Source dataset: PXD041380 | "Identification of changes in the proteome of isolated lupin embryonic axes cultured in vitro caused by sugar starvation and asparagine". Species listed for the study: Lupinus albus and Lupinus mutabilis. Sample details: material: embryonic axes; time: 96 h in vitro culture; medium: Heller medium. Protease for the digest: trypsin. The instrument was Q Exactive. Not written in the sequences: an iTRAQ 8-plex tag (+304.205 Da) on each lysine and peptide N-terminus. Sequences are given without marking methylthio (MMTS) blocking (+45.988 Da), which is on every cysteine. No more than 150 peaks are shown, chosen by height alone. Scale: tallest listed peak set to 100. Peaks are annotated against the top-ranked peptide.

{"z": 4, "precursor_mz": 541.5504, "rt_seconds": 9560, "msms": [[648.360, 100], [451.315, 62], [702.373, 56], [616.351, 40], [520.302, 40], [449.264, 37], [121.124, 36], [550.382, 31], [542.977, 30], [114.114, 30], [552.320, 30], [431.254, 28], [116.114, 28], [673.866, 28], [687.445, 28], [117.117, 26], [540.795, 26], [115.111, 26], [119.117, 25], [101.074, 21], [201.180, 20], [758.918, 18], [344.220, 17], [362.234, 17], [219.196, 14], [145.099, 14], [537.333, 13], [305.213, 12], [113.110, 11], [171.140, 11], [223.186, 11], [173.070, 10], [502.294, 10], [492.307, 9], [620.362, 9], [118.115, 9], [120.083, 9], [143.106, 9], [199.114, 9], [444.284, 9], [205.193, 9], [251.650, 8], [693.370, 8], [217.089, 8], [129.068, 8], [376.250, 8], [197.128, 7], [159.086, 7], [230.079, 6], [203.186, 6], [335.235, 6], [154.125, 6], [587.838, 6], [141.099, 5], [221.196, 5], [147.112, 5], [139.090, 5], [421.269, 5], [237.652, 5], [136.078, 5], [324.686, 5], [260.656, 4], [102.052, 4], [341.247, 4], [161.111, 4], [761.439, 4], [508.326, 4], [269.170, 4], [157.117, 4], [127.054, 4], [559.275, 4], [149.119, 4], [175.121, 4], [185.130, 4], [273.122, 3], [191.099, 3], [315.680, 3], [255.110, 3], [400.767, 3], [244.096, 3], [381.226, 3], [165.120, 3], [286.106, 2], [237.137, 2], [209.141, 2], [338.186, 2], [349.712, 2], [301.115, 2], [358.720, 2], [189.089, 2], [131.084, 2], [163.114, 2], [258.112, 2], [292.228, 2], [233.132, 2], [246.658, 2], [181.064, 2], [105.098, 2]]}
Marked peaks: 451.315 y1+, 550.382 y2+, 687.445 y3+, 400.767 y4++, 444.284 y5++, 362.234 b1+, 449.264 b2+, 520.302 b3+, 431.254 b2-H2O+, 502.294 b3-H2O+, 421.269 a2+, 492.307 a3+, 305.213 tag ion, 113.110 reporter, 114.114 reporter, 115.111 reporter, 116.114 reporter, 117.117 reporter, 118.115 reporter, 119.117 reporter
Suggested sequence: GSAELGEGAAESLHVK
Conf.: firm
PTMs: only the fixed ones
Chemical formula: C79[13C]14H155N25[15N]2O31
Monoisotopic mass: 2162.1793 Da
Precursor mass error: -3.1 ppm
Bond coverage: 8 of 15
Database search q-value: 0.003